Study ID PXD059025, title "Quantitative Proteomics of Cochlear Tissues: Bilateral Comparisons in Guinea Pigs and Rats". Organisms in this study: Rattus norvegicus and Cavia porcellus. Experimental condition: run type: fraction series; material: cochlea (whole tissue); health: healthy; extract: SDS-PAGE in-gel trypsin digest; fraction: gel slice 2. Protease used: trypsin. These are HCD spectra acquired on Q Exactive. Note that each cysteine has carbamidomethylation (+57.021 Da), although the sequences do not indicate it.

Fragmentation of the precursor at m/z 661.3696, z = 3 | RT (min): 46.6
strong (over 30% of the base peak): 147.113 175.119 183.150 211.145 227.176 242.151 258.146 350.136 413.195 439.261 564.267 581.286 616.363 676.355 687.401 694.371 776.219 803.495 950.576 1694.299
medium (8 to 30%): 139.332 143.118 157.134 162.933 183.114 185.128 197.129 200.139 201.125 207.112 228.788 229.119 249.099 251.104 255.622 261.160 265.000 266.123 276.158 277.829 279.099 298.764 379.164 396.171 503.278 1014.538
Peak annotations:
y1 +K	147.113
y2 +E	276.158
y4 +QV	503.278
y5 +L	616.363
y6 +A	687.401
b2 +QH	266.123
b3 +F	413.195
b4(2+) +P	255.622
b5 +A	581.286
b6 +L	694.371
y2-H2O	258.146
b2-NH3	249.099
b3-NH3	396.171
b5-NH3	564.267
b6-H2O	676.355
int(AL-CO)	157.134
int(LP-CO)	183.150
int(AL)	185.128
int(LD-CO)	201.125
int(LP)	211.145
int(LL)	227.176
int(LD)	229.119
int(LQ)	242.151
int(DY-CO)	251.104
int(DY)	279.099
int(DYA)	350.136
Best match: QHFPALPLLDYALQVEK
Match confidence: 0.99
Mods: none
Precursor error: +9.9 ppm
Cleavages seen: 10 of 16
From protein: ATP-citrate synthase (ACLY, A0A286XM82)
Taxon: Cavia porcellus
Order not shown by the fragments: Q1-H2, P7-Y11, Q14-V15